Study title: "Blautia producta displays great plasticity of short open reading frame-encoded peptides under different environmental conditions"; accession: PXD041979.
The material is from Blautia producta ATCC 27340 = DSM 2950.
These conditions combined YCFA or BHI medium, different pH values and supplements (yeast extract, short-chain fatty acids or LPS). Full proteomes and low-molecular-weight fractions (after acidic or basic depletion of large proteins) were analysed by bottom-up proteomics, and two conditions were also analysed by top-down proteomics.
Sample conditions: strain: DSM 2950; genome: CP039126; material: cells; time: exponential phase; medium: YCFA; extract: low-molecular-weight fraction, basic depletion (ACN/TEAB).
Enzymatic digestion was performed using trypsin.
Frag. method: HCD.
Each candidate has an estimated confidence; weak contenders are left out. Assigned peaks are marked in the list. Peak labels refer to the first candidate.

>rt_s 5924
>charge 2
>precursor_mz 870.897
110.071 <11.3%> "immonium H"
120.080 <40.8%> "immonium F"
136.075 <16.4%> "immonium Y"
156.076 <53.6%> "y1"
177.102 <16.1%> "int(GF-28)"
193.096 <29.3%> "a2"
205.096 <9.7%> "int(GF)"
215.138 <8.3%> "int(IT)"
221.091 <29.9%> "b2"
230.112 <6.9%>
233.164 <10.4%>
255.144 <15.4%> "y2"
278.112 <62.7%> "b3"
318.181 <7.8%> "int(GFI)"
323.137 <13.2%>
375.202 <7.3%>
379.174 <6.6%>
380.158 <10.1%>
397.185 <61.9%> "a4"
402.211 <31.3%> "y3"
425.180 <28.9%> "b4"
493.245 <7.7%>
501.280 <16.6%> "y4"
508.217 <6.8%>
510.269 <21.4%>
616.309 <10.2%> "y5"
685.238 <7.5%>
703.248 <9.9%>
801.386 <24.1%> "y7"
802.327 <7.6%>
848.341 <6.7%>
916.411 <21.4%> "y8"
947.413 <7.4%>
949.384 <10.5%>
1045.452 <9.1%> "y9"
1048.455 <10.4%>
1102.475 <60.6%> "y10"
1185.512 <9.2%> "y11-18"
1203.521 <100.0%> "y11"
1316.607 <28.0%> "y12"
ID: GYGFITGEDGQDVFVH (confident)
Mods: none
Molecular formula: C79H109N19O26
Intensity explained: 82%
Backbone bonds with an ion: 13 of 15
Protein's organism: Blautia producta
Order not shown by the fragments: G1-Y2, G10-Q11